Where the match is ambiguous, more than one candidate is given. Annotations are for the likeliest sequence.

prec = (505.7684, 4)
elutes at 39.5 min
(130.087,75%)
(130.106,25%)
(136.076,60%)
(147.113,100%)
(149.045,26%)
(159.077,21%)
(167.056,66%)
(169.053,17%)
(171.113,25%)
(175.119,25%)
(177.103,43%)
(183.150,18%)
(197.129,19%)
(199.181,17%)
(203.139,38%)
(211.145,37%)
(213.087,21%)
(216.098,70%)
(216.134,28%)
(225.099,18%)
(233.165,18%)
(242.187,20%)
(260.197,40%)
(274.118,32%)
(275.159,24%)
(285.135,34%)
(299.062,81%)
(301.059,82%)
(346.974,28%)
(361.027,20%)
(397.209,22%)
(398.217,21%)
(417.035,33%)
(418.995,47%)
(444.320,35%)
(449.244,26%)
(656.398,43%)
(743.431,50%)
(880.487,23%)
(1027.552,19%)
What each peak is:
* 147.113 = y1
* 260.197 = y2
* 444.320 = y4
* 656.398 = y6
* 743.431 = y7
* 880.487 = y8
* 1027.552 = y9
* 216.134 = b2
* 130.087 = y1-NH3
* 242.187 = y2-H2O
* 397.209 = int. PDLA
* 398.217 = int. IFH
Matches:
- SKGFSSASQIFHSPDLAIK - high, 90%
Mods: none; Calculated mass: 2019.0425 Da; Explained intensity: 33%; Cleavages seen: 8 of 18; Protein's organism: Equus caballus; Residues the ladder does not order: S1-K2, G3-I10, P14-D15, L16-A17

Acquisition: This one is from Equus caballus. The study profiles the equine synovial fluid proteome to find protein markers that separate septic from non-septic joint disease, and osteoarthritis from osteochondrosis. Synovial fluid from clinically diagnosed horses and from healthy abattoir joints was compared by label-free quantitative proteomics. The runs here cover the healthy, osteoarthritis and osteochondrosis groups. Sample conditions: material: synovial fluid; health: healthy; collection: post mortem, abattoir; extract: ProteoMiner low-abundance protein enrichment, on-bead tryptic digest. The proteins underwent trypsin digestion. Acquisition instrument: Q Exactive.